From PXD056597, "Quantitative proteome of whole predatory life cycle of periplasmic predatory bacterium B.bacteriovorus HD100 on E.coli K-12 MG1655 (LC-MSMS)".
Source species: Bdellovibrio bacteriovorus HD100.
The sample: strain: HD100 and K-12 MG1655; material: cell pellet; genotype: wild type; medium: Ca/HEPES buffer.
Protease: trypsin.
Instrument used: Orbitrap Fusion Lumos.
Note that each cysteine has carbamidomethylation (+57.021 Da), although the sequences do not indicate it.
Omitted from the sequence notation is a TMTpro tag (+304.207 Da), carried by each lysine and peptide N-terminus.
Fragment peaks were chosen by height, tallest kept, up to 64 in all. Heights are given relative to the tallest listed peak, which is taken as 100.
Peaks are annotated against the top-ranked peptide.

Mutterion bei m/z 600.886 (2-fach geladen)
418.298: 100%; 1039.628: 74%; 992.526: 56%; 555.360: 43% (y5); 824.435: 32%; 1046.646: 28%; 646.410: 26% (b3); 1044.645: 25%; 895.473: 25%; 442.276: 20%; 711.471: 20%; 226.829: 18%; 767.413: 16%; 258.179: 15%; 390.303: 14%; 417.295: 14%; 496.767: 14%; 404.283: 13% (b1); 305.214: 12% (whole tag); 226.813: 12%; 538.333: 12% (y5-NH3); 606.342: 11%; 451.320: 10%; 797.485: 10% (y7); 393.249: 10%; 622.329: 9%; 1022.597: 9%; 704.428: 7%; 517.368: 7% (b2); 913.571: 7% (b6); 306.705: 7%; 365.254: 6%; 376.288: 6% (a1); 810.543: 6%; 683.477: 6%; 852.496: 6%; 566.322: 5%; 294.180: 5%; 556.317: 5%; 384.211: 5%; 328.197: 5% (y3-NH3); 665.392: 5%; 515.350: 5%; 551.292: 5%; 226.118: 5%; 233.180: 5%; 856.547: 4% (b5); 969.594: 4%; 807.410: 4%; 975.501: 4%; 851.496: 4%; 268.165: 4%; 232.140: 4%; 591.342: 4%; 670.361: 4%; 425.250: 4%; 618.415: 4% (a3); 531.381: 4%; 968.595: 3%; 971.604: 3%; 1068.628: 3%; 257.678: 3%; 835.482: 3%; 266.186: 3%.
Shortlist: {"VLEPLGIR": "60%", "VLEPLGLR": "35%"}
I/L variants: identical fragment masses.
Neutral mass: 1199.757 Da
Probable second peptide in the scan: LPPVVPAGPNNPLGR, charge 3, m/z 601.36; its peaks: y2 232.140, y4 442.276, b2 515.350, y5 556.317, y6 670.361, b4 711.471, y7 767.413, b5 810.543, y8 824.435, y9 895.473, y10 992.526